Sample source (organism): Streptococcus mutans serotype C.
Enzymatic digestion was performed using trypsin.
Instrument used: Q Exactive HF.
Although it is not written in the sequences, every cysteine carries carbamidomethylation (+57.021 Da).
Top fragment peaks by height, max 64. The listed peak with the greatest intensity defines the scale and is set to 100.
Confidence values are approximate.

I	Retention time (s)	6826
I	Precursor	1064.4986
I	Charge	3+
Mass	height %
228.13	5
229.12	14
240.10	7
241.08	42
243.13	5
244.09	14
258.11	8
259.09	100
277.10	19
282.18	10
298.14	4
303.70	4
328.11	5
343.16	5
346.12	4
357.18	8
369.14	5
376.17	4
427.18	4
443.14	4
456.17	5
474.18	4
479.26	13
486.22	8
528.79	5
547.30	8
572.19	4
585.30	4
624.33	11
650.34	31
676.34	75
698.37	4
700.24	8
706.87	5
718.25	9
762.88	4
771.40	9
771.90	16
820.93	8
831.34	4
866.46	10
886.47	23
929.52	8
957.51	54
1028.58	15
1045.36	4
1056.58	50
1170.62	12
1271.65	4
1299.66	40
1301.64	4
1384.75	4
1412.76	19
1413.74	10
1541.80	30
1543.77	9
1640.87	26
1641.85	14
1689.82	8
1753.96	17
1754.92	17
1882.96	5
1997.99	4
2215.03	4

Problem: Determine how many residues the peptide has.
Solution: The peptide is 27 residues long.

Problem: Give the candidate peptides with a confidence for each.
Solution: YRNLEPLAVNEIEVIEDSEEQEDTVEE [99%]

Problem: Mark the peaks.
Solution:
ion	m/z
y2-H2O	259.09
b5	676.34
b8	957.51
b9	1056.58
b11	1299.66
b11(2+)	650.34
b13	1541.80
b14	1640.87
b7	886.47
b12	1412.76
y2	277.10
b15	1753.96
b13(2+) 13C	771.90
a9	1028.58
internal-EV	229.12
internal-NE	244.09
b8(2+)	479.26
b10	1170.62
internal-PLAVNE	624.33
internal-PLA	282.18
b13(2+)	771.40
internal-EQ	258.11
internal-NLE	357.18
b14(2+)	820.93
internal-NEIE	486.22
b4	547.30
a8	929.52
internal-EQ-H2O	240.10
b9(2+)	528.79
b16	1882.96
internal-NL	228.13
b12(2+)	706.87
internal-SEE-H2O	328.11
internal-LE	243.13
internal-VNE	343.16
b17	1997.99
internal-SEE	346.12
internal-SEEQ	474.18
y7-H2O	831.34
y3	376.17
a12	1384.75
b12-NH3(2+)	698.37
b13-NH3(2+)	762.88

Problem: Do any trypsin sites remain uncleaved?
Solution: 1 skipped, after R2.

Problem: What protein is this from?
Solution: DNA-directed RNA polymerase subunit beta' (rpoC, Q8DS47), residues 1183 to 1209.